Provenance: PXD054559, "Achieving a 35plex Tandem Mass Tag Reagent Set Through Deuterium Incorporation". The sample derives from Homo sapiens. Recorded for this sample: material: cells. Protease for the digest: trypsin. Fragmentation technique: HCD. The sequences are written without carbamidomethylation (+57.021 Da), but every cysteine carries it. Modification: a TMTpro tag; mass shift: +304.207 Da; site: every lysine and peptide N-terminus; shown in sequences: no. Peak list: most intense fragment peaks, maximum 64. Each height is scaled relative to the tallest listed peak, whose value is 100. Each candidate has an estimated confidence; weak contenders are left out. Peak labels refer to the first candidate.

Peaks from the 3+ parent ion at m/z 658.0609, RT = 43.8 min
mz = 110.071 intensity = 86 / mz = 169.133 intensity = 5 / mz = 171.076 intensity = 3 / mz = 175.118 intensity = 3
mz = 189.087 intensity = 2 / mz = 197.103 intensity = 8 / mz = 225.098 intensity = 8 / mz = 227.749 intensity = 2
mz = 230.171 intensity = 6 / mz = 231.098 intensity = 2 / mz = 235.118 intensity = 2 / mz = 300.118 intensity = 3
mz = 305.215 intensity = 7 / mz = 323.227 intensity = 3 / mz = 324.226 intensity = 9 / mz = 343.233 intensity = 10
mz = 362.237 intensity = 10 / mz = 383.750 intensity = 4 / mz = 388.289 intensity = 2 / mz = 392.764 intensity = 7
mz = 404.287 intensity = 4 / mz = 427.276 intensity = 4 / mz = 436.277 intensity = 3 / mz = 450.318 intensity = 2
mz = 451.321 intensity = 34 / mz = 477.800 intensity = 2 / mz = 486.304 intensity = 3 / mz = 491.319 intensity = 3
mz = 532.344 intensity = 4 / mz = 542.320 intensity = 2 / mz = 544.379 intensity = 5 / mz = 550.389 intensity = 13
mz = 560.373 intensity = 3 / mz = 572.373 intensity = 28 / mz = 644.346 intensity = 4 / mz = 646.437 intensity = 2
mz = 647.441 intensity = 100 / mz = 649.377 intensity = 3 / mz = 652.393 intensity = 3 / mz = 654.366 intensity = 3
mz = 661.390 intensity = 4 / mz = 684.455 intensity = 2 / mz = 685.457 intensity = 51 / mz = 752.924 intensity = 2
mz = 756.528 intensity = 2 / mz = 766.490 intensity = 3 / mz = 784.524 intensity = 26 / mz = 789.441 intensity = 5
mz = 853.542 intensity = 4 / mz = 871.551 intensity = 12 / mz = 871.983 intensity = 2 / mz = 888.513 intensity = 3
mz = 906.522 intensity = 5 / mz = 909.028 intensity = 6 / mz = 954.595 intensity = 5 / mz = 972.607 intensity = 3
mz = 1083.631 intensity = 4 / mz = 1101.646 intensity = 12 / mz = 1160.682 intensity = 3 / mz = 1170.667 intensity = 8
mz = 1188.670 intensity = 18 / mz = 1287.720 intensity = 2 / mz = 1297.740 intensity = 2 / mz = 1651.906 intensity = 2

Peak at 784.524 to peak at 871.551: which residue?
Taking the difference yields 87.027, in agreement with serine (S), residue mass 87.032.

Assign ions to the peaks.
451.321 → y(1) +K
550.389 → y(2) +V
647.441 → y(3) +P
324.226 → y(3)++
1287.720 → y(9)
362.237 → b(1) +G
572.373 → b(3) +PL
685.457 → b(4) +L
784.524 → b(5) +V
871.551 → b(6) +S
972.607 → b(7) +T
1101.646 → b(8) +E
1188.670 → b(9) +S
766.490 → y(4)-H2O
853.542 → b(6)-H2O
954.595 → b(7)-H2O
1083.631 → b(8)-H2O
1170.667 → b(9)-H2O
654.366 → b(10)-H2O++
544.379 → a(3)
756.528 → a(5)
1160.682 → a(9)
652.393 → prec-NH3+++
171.076 → internal ST-H2O
189.087 → internal ST
197.103 → internal SH-CO
225.098 → internal SH
231.098 → internal TE
235.118 → internal HP
110.071 → H immonium
305.215 → tag ion

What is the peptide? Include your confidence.
GPLLVSTESHPVK, 0.99

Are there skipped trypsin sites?
Missed cleavages: none.

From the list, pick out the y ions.
y1, y2, y3 and y9.

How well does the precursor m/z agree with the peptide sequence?
Compared with the calculated m/z (658.0623), the error amounts to -2.1 ppm.

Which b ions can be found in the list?
b1, b3, b4, b5, b6, b7, b8 and b9.